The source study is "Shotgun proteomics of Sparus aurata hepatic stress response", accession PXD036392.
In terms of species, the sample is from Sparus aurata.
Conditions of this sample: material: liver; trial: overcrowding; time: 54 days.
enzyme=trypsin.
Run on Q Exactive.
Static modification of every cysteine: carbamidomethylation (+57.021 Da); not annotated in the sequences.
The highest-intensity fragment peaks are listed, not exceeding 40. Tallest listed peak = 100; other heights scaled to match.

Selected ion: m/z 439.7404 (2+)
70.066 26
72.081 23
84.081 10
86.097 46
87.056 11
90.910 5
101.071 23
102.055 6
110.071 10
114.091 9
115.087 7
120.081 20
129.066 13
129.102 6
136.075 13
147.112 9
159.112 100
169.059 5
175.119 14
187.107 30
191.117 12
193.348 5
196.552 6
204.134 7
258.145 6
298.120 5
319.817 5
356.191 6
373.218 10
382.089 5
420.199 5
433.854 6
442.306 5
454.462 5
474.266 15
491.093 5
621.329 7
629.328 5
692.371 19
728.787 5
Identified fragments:
159.112 a2
187.107 b2
70.066 immonium P
72.081 immonium V
120.081 immonium F
692.371 y6
474.266 y4
175.119 y1
373.218 y3
621.329 y5
356.191 y3-17
258.145 b3
ID: SVAFTPTR - 99%
Modified residues: none
Theoretical neutral mass: 877.4658 Da
Error: +0.5 ppm
Intensity explained: 52%
Bond coverage: 5 of 7
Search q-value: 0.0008
Taxon: Sparus aurata
Neutral mass: 877.466 Da